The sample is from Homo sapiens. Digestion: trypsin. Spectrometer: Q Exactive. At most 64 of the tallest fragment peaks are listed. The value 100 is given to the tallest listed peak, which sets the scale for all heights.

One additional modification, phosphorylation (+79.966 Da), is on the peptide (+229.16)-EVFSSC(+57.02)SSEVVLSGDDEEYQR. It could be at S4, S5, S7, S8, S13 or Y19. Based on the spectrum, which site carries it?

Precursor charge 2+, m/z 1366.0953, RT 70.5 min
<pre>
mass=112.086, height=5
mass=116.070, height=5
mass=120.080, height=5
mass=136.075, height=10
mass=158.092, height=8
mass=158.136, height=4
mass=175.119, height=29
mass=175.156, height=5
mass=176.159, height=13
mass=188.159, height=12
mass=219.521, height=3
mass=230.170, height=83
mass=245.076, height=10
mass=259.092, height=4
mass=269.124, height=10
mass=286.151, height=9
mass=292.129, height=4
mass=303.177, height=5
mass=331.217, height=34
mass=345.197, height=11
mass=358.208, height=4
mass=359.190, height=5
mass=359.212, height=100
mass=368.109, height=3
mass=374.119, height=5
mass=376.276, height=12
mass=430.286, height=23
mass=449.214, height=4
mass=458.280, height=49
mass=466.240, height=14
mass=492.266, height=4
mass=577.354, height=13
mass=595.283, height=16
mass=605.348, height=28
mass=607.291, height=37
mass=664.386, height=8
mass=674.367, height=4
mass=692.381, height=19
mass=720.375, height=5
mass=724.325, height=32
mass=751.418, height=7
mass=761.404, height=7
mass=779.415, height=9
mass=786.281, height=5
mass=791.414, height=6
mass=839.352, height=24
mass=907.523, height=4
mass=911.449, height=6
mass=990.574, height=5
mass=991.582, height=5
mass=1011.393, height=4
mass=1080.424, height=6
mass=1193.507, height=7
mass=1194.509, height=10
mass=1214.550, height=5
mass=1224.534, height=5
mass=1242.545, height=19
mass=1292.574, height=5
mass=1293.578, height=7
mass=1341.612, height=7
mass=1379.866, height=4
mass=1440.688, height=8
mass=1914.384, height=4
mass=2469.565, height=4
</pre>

The modification sits at S13, so the peptide is (+229.16)-EVFSSC(+57.02)SSEVVLS(+79.97)GDDEEYQR. Agreement with b9 at 1242.545, b10 at 1341.612 and b11 at 1440.688 is found for S13 but not for S8. For b9 at 1242.545, b10 at 1341.612 and b11 at 1440.688, S13 gives a match and placement on S7 gives none. y4 at 595.283, y5 at 724.325 and y6 at 839.352 will fit S13 but will not fit Y19.

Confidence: fairly high, 90%
Fragment assignments: 112.09: imm R-NH3, 120.08: imm F, 136.08: imm Y, 158.09: y1-NH3, 175.12: y1, 230.17: intact tag, 245.08: int(DE), 259.09: int(EE), 286.15: y2-NH3, 292.13: int(YQ), 303.18: y2, 331.22: a1, 359.21: b1, 374.12: int(DEE), 430.29: a2, 449.21: y3-NH3, 458.28: b2, 466.24: y3, 577.35: a3, 595.28: y4, 605.35: b3, 664.39: a4, 674.37: b4-H2O, 692.38: b4, 724.33: y5, 751.42: a5, 761.40: b5-H2O, 779.42: b5, 839.35: y6, 1011.39: y8, 1080.42: y9-H3PO4, 1193.51: y10-H3PO4, 1194.51: y10-H3PO4 13C, 1214.55: a9, 1224.53: b9-H2O, 1242.55: b9, 1292.57: y11-H3PO4, 1293.58: y11-H3PO4 13C, 1341.61: b10, 1440.69: b11